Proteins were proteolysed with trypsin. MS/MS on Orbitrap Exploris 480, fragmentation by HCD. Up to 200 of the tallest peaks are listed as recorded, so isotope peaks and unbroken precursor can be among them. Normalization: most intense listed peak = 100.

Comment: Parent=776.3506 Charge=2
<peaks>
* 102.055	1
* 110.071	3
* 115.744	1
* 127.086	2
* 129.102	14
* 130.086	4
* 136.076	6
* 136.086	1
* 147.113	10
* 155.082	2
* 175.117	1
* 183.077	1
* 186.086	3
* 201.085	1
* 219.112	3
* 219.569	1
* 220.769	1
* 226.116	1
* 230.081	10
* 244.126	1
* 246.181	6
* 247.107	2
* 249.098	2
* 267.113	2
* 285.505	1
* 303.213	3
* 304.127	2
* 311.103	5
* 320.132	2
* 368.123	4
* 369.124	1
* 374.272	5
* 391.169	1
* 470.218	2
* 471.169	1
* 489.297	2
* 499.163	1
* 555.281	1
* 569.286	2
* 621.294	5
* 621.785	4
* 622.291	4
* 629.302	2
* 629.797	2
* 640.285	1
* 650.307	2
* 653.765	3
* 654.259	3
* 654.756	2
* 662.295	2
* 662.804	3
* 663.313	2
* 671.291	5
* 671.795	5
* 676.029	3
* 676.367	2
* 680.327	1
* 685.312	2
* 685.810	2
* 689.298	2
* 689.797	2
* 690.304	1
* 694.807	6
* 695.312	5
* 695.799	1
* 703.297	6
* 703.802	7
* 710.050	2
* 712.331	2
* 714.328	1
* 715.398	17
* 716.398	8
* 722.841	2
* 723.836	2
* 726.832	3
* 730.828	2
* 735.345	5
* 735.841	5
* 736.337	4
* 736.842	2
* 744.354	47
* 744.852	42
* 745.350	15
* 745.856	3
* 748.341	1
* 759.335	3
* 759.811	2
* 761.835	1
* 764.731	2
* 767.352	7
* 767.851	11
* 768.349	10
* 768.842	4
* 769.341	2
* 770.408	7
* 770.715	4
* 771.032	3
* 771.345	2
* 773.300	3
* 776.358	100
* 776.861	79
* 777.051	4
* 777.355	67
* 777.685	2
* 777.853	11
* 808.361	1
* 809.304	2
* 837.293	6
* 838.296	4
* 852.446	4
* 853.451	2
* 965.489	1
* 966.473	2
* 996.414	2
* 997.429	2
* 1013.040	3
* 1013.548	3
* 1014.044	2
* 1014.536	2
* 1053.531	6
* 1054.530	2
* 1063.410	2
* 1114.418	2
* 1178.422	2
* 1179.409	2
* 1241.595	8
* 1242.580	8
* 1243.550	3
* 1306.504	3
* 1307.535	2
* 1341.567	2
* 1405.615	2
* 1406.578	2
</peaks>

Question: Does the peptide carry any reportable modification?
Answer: Yes, list oxidation on M2.

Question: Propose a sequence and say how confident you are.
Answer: YM(+15.99)GMSNHPEDKVK
Chance of being right: 0.99
Alternative assignments: none

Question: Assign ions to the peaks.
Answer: 147.11 is y1, 246.18 is y2, 374.27 is y3, 489.30 is y4, 715.40 is y6, 852.45 is y7, 1053.53 is y9, 1241.60 is y11, 621.29 is y11²⁺, 694.81 is y12²⁺, 311.10 is b2, 368.12 is b3, 499.16 is b4, 837.29 is b7, 1063.41 is b9, 1178.42 is b10, 1306.50 is b11, 653.77 is b11²⁺, 1405.62 is b12, 703.30 is b12²⁺, 129.10 is y1-H2O, 130.09 is y1-NH3, 685.81 is y12-H2O²⁺, 247.11 is b2-CH4SO, 304.13 is b3-CH4SO, 773.30 is b7-CH4SO, 1114.42 is b10-CH4SO, 471.17 is a4, 809.30 is a7, 767.35 is precursor-H2O²⁺, 767.85 is precursor-NH3²⁺, 470.22 is internal PEDK, 569.29 is internal PEDKV, 102.06 is imm E, 110.07 is imm H, 136.08 is imm Y, 369.12 is b3 iso1, 695.31 is y12²⁺ iso1, 703.80 is b12²⁺ iso1, 716.40 is y6 iso1, 768.35 is precursor-NH3²⁺ iso1, 838.30 is b7 iso1, 853.45 is y7 iso1, 1054.53 is y9 iso1

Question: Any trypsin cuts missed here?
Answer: Cleavage was missed after K11, for a total of 1.